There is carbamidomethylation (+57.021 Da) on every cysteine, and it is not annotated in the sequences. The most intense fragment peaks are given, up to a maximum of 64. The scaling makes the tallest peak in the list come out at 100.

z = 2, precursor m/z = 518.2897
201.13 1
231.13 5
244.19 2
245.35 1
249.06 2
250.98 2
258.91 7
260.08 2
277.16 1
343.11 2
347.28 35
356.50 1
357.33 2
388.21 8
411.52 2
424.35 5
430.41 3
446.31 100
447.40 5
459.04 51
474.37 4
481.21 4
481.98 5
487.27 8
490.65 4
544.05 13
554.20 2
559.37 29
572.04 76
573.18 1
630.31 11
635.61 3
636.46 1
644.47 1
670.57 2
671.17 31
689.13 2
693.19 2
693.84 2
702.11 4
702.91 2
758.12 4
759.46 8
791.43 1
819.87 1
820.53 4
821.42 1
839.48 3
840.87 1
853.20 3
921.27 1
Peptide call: EFEAIVSLK, confident, 99%
Chemical formula: C48H78N10O15 | Calculated monoisotopic mass: 1034.5648 Da | Mass error: +0.0 ppm | Explained intensity: 42% | Backbone bonds with an ion: 5 of 8 | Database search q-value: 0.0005 | Protein: Ribonuclease 3 (rnc, P51833) | Taxon: Bacillus subtilis | Residues the ladder does not order: E1-F2, S7-K9
Identified fragments:
mz,ion
347.28,y(3)
446.31,y(4)
559.37,y(5)
630.31,y(6)
759.46,y(7)
388.21,b(3)-H2O
447.40,y(4) M+1

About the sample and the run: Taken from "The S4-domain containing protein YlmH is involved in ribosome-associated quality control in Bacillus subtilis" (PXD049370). Biological source: Bacillus subtilis subsp. subtilis str. 168. Sample details: strain: 168; material: cells; medium: LB; extract: anti-FLAG affinity pull-down, in-gel tryptic digest. enzyme=trypsin. Spectra were acquired on Q Exactive Plus. Fragments were measured at unit resolution, so match them within 0.5 m/z.